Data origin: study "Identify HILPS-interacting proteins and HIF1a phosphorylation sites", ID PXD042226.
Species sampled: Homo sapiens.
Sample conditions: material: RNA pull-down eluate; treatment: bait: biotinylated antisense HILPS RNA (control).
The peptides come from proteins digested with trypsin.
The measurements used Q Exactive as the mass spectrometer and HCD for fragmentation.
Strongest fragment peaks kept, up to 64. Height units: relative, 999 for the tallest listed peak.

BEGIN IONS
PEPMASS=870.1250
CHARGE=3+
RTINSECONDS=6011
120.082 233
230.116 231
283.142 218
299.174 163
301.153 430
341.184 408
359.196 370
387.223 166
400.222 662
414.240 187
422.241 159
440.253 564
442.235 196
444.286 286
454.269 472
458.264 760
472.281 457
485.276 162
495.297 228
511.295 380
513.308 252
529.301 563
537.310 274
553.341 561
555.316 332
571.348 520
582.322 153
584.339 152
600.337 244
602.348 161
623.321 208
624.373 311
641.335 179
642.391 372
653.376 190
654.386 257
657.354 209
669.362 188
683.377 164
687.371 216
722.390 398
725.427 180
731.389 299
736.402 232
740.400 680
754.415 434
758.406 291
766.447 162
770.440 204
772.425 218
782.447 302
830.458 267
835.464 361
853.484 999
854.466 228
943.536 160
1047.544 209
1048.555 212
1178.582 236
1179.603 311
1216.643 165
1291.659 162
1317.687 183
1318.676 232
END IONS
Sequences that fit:
- LQVEHPVTE(me)MITGTDLVEWQLR, very low
- LQVE(me)HPVTEMITGTDLVEWQLR, very low
Same sequence; the site is what is uncertain.
Neutral mass: 2607.353 Da
Matched peaks (best match): {"472.28": "y7^2+", "731.39": "y5", "830.46": "y6", "1178.58": "b10", "1048.56": "b9 13C", "1047.54": "b9", "1317.69": "y11", "1216.64": "y10", "1291.66": "b11", "602.35": "y4", "943.54": "y7"}